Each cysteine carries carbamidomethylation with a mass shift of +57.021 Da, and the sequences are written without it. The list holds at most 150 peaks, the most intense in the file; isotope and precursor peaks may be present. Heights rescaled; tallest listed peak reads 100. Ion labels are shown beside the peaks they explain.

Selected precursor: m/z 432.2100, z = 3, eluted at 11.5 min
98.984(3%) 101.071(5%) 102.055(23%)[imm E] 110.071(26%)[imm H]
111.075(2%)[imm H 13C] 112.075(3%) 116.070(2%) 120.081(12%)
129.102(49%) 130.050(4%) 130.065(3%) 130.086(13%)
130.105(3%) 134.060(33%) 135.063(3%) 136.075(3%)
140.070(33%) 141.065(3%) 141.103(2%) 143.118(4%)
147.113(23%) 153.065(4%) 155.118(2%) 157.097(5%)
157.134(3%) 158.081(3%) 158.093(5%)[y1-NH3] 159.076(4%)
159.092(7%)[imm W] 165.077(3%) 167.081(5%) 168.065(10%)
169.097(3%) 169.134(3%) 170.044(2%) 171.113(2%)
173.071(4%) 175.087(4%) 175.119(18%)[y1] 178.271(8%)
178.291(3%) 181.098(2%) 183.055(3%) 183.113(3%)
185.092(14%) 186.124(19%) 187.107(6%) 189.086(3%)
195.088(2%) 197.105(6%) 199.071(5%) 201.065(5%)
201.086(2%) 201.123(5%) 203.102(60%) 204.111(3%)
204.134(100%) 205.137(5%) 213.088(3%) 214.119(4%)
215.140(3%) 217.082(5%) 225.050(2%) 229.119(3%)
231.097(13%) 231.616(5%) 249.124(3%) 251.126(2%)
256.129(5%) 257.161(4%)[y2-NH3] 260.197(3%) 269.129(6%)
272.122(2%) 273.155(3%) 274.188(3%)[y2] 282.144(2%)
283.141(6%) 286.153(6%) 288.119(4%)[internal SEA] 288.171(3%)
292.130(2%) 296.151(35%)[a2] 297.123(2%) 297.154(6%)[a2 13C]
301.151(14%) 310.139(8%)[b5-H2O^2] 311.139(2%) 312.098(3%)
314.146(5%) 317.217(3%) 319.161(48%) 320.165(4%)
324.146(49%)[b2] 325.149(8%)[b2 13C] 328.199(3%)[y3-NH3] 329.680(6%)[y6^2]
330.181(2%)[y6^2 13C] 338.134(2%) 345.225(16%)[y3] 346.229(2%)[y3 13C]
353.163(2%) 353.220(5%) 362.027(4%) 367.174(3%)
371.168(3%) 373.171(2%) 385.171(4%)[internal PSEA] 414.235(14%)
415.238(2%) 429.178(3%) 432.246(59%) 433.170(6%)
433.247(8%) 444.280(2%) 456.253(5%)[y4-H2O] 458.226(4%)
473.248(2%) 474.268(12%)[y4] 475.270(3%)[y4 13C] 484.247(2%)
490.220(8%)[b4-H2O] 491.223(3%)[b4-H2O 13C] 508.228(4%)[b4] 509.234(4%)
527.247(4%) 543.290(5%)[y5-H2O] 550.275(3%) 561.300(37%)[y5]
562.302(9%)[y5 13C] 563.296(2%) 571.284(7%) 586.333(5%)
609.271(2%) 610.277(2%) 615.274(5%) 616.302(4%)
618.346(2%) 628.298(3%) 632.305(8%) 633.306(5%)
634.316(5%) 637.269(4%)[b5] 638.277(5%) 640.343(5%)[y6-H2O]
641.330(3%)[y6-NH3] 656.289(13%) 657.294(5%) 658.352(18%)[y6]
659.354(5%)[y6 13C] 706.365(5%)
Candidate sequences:
- HWPSEPSEAVR | 0.99
Mods: none; Chemical formula: C57H83N17O18; Theoretical neutral mass: 1293.6102 Da; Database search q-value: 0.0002; From protein: Dystroglycan 1 (DAG1, Q14118); Protein positions: 30-40; Taxon: Homo sapiens; Specificity: one end was not made by the enzyme; Order not fixed by the main ion series: H1-W2, P3-S4

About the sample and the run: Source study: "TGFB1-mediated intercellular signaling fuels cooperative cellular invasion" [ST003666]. Sample: Homo sapiens. Conditions of this sample: material: conditioned medium; strain: follower subpopulation. enzyme=trypsin. Fragment spectra were generated by HCD and measured on Thermo Orbitrap Fusion Lumos Tribrid.